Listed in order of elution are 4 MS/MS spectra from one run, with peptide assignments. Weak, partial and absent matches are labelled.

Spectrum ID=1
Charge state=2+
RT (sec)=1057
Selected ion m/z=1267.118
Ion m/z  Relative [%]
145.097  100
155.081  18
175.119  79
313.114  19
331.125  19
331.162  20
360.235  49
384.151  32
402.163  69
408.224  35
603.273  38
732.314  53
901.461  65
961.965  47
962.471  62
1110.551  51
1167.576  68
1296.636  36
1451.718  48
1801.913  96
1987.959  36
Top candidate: not identified

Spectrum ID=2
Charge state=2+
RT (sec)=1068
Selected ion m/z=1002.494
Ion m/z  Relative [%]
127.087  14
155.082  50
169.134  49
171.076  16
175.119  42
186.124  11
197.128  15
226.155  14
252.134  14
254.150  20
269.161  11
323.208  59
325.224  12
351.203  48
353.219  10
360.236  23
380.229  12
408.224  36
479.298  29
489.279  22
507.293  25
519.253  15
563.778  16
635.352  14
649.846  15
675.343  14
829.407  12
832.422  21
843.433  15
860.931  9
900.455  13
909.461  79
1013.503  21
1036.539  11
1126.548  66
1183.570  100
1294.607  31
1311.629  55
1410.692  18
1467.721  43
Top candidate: GEPGPVGVQGP(ox)P(ox)GPAGEEGKR
P(correct): 0.75
Annotation:
- y1 +R, 175.119
- y3 +GK, 360.236
- y4 +E, 489.279
- y6 +GE, 675.343
- y8 +PA, 843.433
- y9 +G, 900.455
- y10 +P(ox), 1013.503
- y11 +P(ox), 1126.548
- y11++, 563.778
- y12 +G, 1183.570
- y13 +Q, 1311.629
- y14 +V, 1410.692
- y15 +G, 1467.721
- y17++ +PV, 832.422
- y18++ +G, 860.931
- y19++ +P, 909.461
- y13-NH3, 1294.607
- b6-H2O, 519.253
- internal-PG-CO, 127.087
- internal-PG, 155.082
- internal-PV-CO, 169.134
- internal-GP(ox), 171.076
- internal-GK, 186.124
- internal-PV, 197.128
- internal-PGP, 252.134
- internal-GPV, 254.150
- internal-PGPV, 351.203
- internal-PVGV, 353.219
- internal-PGPVG, 408.224
- internal-PGPVGV, 507.293

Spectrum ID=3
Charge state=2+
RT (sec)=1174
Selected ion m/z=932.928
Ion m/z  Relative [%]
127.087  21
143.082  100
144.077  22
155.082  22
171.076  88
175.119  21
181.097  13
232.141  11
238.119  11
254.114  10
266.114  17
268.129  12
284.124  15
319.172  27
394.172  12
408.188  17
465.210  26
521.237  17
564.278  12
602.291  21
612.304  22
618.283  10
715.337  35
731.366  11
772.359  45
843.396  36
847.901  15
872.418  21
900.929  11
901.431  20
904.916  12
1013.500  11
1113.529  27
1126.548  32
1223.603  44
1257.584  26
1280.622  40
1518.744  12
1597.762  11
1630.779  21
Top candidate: GP(ox)P(ox)GPM(ox)GPP(ox)GLAGPP(ox)GESGR
P(correct): 0.35
Competing matches: GP(ox)P(ox)GP(ox)MGPP(ox)GLAGPP(ox)GESGR (0.25)
Annotation for the leading candidate:
- y1 +R, 175.119
- y2 +G, 232.141
- y3 +S, 319.172
- y6 +P(ox)GE, 618.283
- y7 +P, 715.337
- y8 +G, 772.359
- y9 +A, 843.396
- y11 +GL, 1013.500
- y12 +P(ox), 1126.548
- y13 +P, 1223.603
- y13++, 612.304
- y14 +G, 1280.622
- y18++, 847.901
- b2 +GP(ox), 171.076
- b3 +P(ox), 284.124
- y18-CH4SO, 1630.779
- b3-H2O, 266.114
- b6-CH4SO, 521.237
- a2, 143.082
- p-CH4SO++, 900.929
- internal-GP-CO, 127.087
- internal-GP, 155.082
- internal-P(ox)GP, 268.129
- p-CH4SO++ M+1, 901.431

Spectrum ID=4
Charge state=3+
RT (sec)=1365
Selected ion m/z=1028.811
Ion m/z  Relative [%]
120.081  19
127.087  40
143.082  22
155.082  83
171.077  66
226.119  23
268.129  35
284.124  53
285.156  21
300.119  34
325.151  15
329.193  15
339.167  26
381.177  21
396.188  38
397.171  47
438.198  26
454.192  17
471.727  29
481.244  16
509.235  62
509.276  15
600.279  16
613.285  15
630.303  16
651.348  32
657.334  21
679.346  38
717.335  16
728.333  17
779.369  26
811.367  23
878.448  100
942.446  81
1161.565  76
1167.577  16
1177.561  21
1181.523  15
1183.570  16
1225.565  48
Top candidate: GLP(ox)GPP(ox)GAP(ox)GPQGFQGPP(ox)GEPGEPGASGPM(ox)GPR
P(correct): 0.20
Competing matches: GLP(ox)GPP(ox)GAP(ox)GPQGFQGPP(ox)GEPGEPGASGP(ox)MGPR (0.15)
Annotation for the leading candidate:
- y3 +GPR, 329.193
- y6 +GPM(ox), 630.303
- y7 +S, 717.335
- y10 +PGA, 942.446
- y10++, 471.727
- y13 +PGE, 1225.565
- y13++, 613.285
- y17++, 811.367
- b8, 679.346
- y10-CH4SO, 878.448
- y13-CH4SO, 1161.565
- y17-CH4SO++, 779.369
- a8, 651.348
- internal-PGA, 226.119
- internal-P(ox)GP, 268.129
- internal-GEP, 284.124
- internal-P(ox)GE, 300.119
- internal-GPP(ox)G, 325.151
- internal-PP(ox)GA, 339.167
- internal-P(ox)GPP(ox), 381.177
- internal-P(ox)GPQ, 396.188
- internal-PP(ox)GE, 397.171
- internal-P(ox)GPP(ox)G, 438.198
- internal-P(ox)GEPG, 454.192
- internal-P(ox)GPP(ox)GA, 509.235
- internal-P(ox)GPQGF, 600.279
- imm F, 120.081

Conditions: Sampled organism(s): Homo sapiens. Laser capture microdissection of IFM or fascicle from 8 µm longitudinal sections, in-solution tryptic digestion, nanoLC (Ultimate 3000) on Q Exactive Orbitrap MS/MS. Conditions of this sample: material: anterior tibialis tendon; extract: fascicle (laser capture). The digesting enzyme was trypsin. Recorded on Q Exactive.